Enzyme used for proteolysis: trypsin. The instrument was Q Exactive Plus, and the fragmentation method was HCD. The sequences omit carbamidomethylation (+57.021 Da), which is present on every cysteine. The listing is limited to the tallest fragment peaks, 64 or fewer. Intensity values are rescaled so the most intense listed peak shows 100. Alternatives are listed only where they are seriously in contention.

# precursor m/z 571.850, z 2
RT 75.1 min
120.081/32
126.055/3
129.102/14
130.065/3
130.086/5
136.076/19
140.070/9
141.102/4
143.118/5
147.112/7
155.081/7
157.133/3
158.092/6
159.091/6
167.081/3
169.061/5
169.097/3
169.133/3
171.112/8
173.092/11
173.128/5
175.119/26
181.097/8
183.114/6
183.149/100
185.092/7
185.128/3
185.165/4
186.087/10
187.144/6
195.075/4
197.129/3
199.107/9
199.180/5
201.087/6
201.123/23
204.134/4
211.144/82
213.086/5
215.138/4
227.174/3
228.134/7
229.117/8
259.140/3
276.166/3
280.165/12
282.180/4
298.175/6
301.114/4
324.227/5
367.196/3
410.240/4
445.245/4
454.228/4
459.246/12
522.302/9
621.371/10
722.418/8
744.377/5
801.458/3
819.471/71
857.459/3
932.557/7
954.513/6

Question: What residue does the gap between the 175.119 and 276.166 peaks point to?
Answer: The observed gap, 101.047, agrees with the residue mass of threonine (T), 101.048.

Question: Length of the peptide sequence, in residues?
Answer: Residue count: 10.

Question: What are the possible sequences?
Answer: LPIPTVFVTR, 0.99

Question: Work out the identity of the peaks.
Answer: 120.081: imm. F, 158.092: y1-NH3, 171.112: int PT-CO, 173.128: int TV-CO, 175.119: y1, 181.097: int PT-H2O, 183.114: int TV-H2O, 183.149: a2, 199.107: int PT, 201.123: int TV, 211.144: b2, 259.140: y2-NH3, 276.166: y2, 280.165: int PTV-H2O, 298.175: int PTV, 324.227: b3, 410.240: y7++, 445.245: int PTVF, 522.302: y4, 621.371: y5, 722.418: y6, 801.458: y7-H2O, 819.471: y7, 932.557: y8

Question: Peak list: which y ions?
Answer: y1, y2, y4, y5, y6, y7 and y8.